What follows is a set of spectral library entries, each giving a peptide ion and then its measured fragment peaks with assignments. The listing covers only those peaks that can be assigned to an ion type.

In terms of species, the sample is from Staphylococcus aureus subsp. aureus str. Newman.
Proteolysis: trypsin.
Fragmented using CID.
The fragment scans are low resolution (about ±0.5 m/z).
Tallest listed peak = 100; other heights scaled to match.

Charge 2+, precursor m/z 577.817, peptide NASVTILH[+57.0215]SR
'783.51' '100' (y6)
'485.45' '83' (y8 2+)
'568.68' '50' (p-H2O 2+)
'456.34' '42' (y3)
'682.44' '36' (y5)
'784.48' '31' (y6 isotope)
'969.56' '28' (y8)
'882.59' '26' (y7)
'255.08' '24' (b3-H2O)
'520.91' '18' (y9 2+)
'354.19' '16' (b4-H2O)
'893.58' '14' (b8)
'441.83' '14' (y7 2+)
'551.39' '14' (y4-H2O)
'476.33' '13' (y8-H2O 2+)
'262.19' '13' (y2)
'970.58' '10' (y8 isotope)
'186.14' '9' (b2)
'683.53' '9' (y5 isotope)
'883.51' '8' (y7 isotope)
'457.27' '6' (y3 isotope)
'681.48' '6' (b7-H2O)
'455.27' '5' (b5-H2O)
'894.55' '5' (b8 isotope)
'169.11' '4' (b2-NH3)
'951.65' '4' (y8-H2O)
'438.25' '4' (y3-H2O)
'273.16' '3' (b3)
'552.48' '2' (y4-H2O isotope)
'372.26' '2' (b4)
Estimated confidence: 90%